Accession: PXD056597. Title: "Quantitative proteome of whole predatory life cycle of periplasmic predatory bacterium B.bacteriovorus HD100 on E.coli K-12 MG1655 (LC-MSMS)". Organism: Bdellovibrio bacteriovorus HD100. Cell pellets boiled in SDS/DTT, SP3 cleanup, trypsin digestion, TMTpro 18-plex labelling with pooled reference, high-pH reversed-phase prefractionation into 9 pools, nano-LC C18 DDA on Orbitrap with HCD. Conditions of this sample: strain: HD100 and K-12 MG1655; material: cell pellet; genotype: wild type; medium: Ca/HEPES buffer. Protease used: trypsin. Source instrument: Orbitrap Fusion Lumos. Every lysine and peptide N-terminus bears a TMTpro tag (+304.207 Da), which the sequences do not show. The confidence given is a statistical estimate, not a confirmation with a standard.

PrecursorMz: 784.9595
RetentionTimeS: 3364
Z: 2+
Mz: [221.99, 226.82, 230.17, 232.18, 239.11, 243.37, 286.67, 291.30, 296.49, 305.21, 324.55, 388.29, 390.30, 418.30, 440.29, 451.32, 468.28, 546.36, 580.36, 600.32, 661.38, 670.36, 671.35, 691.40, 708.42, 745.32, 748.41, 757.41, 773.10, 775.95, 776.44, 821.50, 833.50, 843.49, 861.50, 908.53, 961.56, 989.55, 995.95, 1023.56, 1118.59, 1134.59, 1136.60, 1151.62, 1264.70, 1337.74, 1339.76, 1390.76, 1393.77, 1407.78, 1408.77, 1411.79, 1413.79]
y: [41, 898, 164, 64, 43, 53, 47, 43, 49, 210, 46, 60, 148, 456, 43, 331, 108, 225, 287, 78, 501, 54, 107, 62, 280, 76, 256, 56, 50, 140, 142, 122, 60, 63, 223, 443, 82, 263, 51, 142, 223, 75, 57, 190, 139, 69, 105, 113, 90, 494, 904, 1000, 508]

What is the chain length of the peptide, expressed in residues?
8 residues in total.

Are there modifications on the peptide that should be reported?
No, none.

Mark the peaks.
y1	451.32
y2	580.36
y3	708.42
y4	821.50
y5	908.53
y6	1023.56
y7	1151.62
b1	418.30
b2	546.36
b3	661.38
b4	748.41
b5	861.50
b6	989.55
b7	1118.59
y3-NH3	691.40
y7-NH3	1134.59
b5-H2O	843.49
a1	390.30
a5	833.50
a6	961.56
precursor-H2O++	775.95
precursor-NH3++	776.44
whole tag	305.21

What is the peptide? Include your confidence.
LQDSLQEK
Estimated confidence: 99%

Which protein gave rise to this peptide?
Adenine deaminase (ade, Q6MJY0), residues 368 to 375.